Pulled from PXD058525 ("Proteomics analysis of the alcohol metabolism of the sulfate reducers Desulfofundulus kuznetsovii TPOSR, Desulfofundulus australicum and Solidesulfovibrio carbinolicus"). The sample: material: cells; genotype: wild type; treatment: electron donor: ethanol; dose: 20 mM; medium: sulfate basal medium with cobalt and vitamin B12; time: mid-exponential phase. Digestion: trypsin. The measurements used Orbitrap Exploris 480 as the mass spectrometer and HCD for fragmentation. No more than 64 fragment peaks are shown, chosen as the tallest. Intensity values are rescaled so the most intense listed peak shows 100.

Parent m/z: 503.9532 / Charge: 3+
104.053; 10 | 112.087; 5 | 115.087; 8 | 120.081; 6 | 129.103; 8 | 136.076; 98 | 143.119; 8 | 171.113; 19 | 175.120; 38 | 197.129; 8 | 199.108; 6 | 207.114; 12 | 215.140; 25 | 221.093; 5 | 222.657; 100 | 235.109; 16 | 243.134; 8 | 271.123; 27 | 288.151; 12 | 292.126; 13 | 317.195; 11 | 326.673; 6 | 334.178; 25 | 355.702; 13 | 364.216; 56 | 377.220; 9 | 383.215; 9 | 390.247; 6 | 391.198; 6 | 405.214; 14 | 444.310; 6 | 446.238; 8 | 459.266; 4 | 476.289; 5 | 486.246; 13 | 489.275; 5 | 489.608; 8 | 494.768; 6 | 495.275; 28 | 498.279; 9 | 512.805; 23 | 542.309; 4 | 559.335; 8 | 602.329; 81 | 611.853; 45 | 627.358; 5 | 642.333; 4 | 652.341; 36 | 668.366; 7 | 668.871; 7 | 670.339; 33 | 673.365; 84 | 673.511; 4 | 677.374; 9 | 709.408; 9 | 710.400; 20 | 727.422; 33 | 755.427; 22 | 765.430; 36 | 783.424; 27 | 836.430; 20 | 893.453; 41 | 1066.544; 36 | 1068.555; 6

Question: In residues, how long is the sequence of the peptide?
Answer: 13 amino acid residues.

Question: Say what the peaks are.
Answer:
mz,ion
175.120,y1
444.310,y3
222.657,y3(2+)
559.335,y4
727.422,y6
364.216,y6(2+)
512.805,y9(2+)
611.853,y11(2+)
288.151,b2
670.339,b6
783.424,b7
1066.544,b10
668.366,b12(2+)
542.309,y4-NH3
709.408,y6-H2O
710.400,y6-NH3
355.702,y6-NH3(2+)
271.123,b2-NH3
498.279,precursor-NH3(3+)
755.427,precursor(2+)
171.113,internal PT-CO
199.108,internal PT
104.053,imm. M
112.087,imm. R-NH3
668.871,b12(2+) isotope

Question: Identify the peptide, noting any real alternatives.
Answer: MRPTPSLPADIRR
Assignment confidence: 99%

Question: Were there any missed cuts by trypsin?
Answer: 1 left uncut: after R12.